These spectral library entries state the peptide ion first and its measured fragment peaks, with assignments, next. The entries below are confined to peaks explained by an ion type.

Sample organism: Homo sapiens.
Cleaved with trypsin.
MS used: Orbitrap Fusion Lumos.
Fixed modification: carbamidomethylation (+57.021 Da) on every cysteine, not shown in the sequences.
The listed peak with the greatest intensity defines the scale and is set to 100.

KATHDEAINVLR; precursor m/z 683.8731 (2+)
1238.635 (rel. 8) (y11)
1167.625 (rel. 8) (y10)
1066.570 (rel. 29) (y9)
929.513 (rel. 48) (y8)
814.481 (rel. 20) (y7)
675.368 (rel. 15) (parent-NH3++)
674.875 (rel. 11) (parent-H2O++)
619.832 (rel. 8) (y11++)
614.405 (rel. 7) (y5)
584.313 (rel. 16) (y10++)
533.788 (rel. 23) (y9++)
501.316 (rel. 9) (y4)
288.204 (rel. 100) (y2)
175.119 (rel. 37) (y1)
How sure: near certain, 99%

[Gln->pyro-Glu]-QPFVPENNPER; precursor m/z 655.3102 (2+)
855.394 (rel. 100) (y7)
838.374 (rel. 5) (y7-NH3)
758.338 (rel. 3) (y6)
629.301 (rel. 8) (y5)
428.201 (rel. 13) (y7++)
401.215 (rel. 4) (y3)
384.186 (rel. 3) (y3-NH3)
356.160 (rel. 3) (b3)
341.142 (rel. 2) (int PEN)
328.165 (rel. 7) (a3)
227.103 (rel. 2) (int PE)
209.092 (rel. 3) (b2)
199.107 (rel. 1) (int PE-CO)
181.097 (rel. 2) (a2)
175.119 (rel. 9) (y1)
120.080 (rel. 35) (imm(F))
How sure: near certain, 99%

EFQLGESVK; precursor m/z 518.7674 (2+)
907.483 (rel. 6) (y8)
760.418 (rel. 49) (y7)
743.393 (rel. 55) (y7-NH3)
742.414 (rel. 9) (y7-H2O)
632.360 (rel. 100) (y6)
509.761 (rel. 5) (parent-H2O++)
501.262 (rel. 10) (y5-H2O)
500.253 (rel. 6) (b4-H2O)
462.256 (rel. 12) (y4)
405.176 (rel. 11) (b3)
387.166 (rel. 94) (b3-H2O)
372.203 (rel. 14) (y7-NH3++)
371.708 (rel. 29) (y7-H2O++)
333.213 (rel. 28) (y3)
277.117 (rel. 7) (b2)
276.133 (rel. 22) (int FQ)
274.103 (rel. 7) (int GES)
259.107 (rel. 41) (b2-H2O)
249.123 (rel. 71) (a2)
246.180 (rel. 9) (y2)
187.071 (rel. 7) (int GE)
147.112 (rel. 28) (y1)
130.086 (rel. 10) (y1-NH3)
129.102 (rel. 24) (y1-H2O)
120.080 (rel. 39) (imm(F))
102.055 (rel. 7) (a1)
101.070 (rel. 30) (imm(Q))
How sure: near certain, 99%

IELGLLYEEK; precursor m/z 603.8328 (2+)
1093.570 (rel. 25) (y9)
964.531 (rel. 100) (y8)
851.451 (rel. 60) (y7)
795.426 (rel. 19) (y6 M+1)
794.424 (rel. 19) (y6)
681.341 (rel. 27) (y5)
568.264 (rel. 16) (y4)
284.197 (rel. 9) (int LGL)
243.134 (rel. 96) (b2)
215.139 (rel. 85) (a2)
147.112 (rel. 17) (y1)
136.075 (rel. 50) (imm(Y))
129.102 (rel. 39) (y1-H2O)
How sure: near certain, 99%